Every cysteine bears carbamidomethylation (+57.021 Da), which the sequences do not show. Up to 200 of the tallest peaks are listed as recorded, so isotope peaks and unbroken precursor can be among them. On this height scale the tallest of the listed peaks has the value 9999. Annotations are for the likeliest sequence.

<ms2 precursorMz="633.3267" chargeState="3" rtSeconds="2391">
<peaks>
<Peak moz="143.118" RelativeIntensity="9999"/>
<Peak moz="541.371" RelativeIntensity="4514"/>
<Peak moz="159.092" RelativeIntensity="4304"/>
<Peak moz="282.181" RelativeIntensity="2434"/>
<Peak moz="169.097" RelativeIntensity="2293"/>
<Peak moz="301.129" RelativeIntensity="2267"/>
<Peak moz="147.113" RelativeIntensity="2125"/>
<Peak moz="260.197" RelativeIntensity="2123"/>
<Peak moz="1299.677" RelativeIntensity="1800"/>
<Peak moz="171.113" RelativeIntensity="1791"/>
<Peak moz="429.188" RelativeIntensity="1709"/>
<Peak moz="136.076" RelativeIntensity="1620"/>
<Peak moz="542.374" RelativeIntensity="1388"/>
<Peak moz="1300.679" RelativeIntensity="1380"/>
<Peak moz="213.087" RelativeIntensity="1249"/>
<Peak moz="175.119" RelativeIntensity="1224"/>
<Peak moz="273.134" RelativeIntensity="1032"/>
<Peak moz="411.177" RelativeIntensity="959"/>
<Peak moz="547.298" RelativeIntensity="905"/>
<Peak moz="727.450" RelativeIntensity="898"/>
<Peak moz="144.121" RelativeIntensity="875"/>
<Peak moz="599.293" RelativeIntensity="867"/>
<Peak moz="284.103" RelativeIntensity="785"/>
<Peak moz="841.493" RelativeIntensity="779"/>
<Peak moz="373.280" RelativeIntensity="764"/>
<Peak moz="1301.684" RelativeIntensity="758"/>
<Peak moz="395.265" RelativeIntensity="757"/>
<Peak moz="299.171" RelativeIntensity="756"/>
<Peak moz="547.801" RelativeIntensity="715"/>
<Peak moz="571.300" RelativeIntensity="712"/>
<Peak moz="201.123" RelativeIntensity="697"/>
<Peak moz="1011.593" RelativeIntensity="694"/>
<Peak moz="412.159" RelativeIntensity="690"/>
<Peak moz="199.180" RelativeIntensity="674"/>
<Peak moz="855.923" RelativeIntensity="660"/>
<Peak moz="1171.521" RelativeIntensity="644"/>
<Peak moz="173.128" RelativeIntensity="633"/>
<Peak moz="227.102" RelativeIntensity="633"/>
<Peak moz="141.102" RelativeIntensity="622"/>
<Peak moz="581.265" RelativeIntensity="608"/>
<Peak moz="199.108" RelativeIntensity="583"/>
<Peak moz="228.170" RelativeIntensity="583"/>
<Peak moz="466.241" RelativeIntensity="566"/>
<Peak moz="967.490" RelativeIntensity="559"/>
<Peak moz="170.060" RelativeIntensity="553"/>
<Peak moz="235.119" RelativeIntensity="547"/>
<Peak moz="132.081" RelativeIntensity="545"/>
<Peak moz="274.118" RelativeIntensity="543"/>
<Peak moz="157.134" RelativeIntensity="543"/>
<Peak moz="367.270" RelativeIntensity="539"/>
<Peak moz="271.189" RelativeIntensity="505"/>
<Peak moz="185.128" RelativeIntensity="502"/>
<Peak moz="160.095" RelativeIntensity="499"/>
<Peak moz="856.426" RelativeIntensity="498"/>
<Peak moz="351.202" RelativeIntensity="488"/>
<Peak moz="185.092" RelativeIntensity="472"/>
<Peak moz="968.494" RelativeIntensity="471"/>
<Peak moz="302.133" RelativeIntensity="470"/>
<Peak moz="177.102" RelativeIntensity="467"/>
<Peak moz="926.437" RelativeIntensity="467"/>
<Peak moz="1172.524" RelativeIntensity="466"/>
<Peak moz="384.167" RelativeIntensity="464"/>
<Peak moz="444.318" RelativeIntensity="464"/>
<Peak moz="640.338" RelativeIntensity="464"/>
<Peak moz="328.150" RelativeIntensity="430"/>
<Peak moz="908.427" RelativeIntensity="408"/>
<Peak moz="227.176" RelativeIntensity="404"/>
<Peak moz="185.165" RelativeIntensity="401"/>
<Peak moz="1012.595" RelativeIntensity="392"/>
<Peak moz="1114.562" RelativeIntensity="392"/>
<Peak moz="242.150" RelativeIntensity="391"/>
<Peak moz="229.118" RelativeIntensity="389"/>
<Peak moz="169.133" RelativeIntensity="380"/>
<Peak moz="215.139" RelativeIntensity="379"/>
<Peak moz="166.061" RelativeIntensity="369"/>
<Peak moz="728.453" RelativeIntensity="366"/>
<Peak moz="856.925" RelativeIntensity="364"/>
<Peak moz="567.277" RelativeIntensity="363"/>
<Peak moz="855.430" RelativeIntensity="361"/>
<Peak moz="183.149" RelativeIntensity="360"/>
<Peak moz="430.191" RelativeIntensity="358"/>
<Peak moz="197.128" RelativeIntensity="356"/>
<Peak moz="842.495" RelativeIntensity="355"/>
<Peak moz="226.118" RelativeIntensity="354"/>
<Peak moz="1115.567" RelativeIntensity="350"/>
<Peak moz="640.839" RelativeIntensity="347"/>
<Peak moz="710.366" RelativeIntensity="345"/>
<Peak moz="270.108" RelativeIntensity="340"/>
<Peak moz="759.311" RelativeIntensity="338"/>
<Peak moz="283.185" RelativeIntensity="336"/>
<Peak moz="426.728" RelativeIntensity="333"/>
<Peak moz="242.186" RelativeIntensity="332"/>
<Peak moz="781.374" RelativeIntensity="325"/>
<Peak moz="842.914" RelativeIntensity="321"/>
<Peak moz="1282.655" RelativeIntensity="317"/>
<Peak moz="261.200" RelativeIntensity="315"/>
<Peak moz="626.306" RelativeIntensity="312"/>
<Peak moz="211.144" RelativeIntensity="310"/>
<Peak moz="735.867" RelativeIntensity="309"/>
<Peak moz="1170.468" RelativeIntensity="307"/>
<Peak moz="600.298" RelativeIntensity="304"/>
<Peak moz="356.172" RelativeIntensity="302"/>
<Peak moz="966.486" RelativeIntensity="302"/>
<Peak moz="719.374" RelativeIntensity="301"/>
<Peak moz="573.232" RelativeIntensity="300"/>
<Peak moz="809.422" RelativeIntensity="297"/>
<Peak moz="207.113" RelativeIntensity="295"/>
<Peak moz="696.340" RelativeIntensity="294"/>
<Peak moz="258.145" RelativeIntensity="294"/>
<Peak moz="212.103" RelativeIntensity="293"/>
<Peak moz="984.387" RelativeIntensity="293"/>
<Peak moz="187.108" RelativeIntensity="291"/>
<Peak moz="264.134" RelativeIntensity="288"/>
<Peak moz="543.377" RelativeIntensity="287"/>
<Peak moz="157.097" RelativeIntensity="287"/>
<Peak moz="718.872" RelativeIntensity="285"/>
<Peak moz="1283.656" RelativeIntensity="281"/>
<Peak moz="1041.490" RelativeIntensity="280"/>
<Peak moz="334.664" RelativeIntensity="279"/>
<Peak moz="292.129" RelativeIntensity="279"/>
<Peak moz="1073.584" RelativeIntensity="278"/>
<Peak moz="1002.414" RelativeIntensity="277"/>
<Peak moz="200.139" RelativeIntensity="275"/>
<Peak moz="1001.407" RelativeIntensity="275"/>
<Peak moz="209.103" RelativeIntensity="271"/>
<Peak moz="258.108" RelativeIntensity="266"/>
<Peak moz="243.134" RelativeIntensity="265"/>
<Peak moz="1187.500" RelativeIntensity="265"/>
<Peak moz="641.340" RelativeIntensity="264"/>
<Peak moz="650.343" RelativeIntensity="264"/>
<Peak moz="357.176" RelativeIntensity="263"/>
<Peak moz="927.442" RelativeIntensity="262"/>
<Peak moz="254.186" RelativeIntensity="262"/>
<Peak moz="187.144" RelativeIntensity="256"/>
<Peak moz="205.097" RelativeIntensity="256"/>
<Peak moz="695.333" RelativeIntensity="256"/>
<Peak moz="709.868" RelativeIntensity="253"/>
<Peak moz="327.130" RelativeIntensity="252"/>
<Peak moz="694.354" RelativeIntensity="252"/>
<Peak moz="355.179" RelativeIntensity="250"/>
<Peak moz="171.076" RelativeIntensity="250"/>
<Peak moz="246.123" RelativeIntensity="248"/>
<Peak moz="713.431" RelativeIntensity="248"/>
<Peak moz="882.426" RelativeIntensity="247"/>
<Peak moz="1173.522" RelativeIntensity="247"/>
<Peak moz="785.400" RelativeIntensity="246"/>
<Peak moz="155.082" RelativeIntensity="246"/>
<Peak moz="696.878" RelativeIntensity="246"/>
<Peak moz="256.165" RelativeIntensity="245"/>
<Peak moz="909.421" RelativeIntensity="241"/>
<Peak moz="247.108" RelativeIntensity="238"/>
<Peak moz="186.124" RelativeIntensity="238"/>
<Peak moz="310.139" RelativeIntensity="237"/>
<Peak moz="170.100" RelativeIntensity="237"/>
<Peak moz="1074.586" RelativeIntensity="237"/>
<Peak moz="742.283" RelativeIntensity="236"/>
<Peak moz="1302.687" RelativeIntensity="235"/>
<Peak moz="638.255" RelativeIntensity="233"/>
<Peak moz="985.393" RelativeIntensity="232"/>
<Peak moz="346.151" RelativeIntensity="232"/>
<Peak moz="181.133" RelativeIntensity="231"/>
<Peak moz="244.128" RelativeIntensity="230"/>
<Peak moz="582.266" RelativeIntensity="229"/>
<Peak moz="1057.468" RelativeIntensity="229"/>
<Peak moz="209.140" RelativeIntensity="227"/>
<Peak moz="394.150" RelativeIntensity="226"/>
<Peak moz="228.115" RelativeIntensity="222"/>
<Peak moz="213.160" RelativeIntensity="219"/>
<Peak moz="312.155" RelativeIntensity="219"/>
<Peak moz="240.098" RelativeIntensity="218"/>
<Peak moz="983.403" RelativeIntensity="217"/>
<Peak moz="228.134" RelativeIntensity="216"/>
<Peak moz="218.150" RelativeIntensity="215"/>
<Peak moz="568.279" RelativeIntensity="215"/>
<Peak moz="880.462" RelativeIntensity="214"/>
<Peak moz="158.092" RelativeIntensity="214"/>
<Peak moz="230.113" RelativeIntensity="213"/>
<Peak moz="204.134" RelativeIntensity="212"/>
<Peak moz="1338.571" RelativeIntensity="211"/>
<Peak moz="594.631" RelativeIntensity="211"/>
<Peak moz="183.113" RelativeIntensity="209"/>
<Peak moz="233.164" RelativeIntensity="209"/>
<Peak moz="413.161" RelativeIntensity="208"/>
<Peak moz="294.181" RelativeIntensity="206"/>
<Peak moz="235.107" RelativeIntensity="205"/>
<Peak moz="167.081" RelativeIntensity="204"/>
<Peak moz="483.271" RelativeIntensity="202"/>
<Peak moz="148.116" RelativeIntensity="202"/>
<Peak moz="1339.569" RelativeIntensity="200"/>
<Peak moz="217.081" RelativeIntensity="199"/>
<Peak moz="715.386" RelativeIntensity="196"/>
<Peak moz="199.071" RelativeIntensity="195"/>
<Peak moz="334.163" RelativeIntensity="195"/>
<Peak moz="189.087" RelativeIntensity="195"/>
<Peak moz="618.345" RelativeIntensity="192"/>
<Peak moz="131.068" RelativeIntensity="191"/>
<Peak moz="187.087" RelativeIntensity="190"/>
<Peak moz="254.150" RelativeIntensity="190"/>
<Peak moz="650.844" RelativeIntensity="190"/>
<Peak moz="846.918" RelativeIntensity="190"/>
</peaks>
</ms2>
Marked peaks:
y1 +K	147.11
y2 +L	260.20
y3 +I	373.28
y3²⁺	187.14
y4 +A	444.32
y5 +P	541.37
y5²⁺	271.19
y6 +W	727.45
y7 +N	841.49
y9 +TM	1073.58
y11 +PE	1299.68
y11²⁺	650.34
y12²⁺ +H	718.87
b2 +GI	171.11
b3 +Q	299.17
b5 +YH	599.29
b6 +P	696.34
b8 +ET	926.44
b9 +M	1057.47
b10 +N	1171.52
y2-H2O	242.19
y11-NH3	1282.66
y12-H2O²⁺	709.87
y14-H2O²⁺	855.43
y14-NH3²⁺	855.92
b8-H2O	908.43
a2	143.12
a5	571.30
int PA-CO	141.10
int AI-CO	157.13
int PA	169.10
int AI	185.13
int PE-CO	199.11
int IL-CO	199.18
int PE	227.10
int IL	227.18
int HP	235.12
int IQ	242.15
int QY-CO	264.13
int YH-CO	273.13
int PAI	282.18
int QY	292.13
int YH	301.13
int PET-H2O	310.14
int PET	328.15
int WPA	355.18
int PAIL	395.27
int QYH	429.19
int PETMN	573.23
int PETMNW	759.31
imm. Y	136.08
imm. W	159.09
a2 isotope	144.12
y1 isotope	148.12
imm. W isotope	160.10
int PA isotope	170.10
y2 isotope	261.20
int PAI isotope	283.19
int YH isotope	302.13
int QYH isotope	430.19
y5 isotope	542.37
y5 2nd isotope	543.38
b5 isotope	600.30
y11²⁺ isotope	650.84
y12-H2O²⁺ isotope	710.37
y12²⁺ isotope	719.37
y6 isotope	728.45
y7 isotope	842.50
y14-NH3²⁺ isotope	856.43
y14-NH3²⁺ 2nd isotope	856.93
b8 isotope	927.44
y9 isotope	1074.59
b10 isotope	1172.52
b10 2nd isotope	1173.52
y11-NH3 isotope	1283.66
y11 isotope	1300.68
y11 2nd isotope	1301.68
y11 3rd isotope	1302.69
Match: GIQYHPETMNWPAILK
ID confidence: 99%
Modified residues: none
Elemental formula: C88H132N22O23S
Precursor mass error: +1.4 ppm
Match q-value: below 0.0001
Protein match: Histidine biosynthesis bifunctional protein HisB (hisB, B6EJ90)
Species: Aliivibrio salmonicida
Precursor neutral mass: 1896.958 Da
Residues whose order the peaks leave open: G1-I2

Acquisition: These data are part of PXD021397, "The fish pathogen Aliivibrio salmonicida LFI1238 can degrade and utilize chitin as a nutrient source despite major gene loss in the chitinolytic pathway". Source organism: Aliivibrio salmonicida LFI1238. Sample conditions: strain: LFI1238; medium: minimal medium with 1% beta-chitin as sole carbon source; time: mid-exponential phase. The digest was prepared with trypsin. Instrument: Q Exactive (fragmentation by HCD).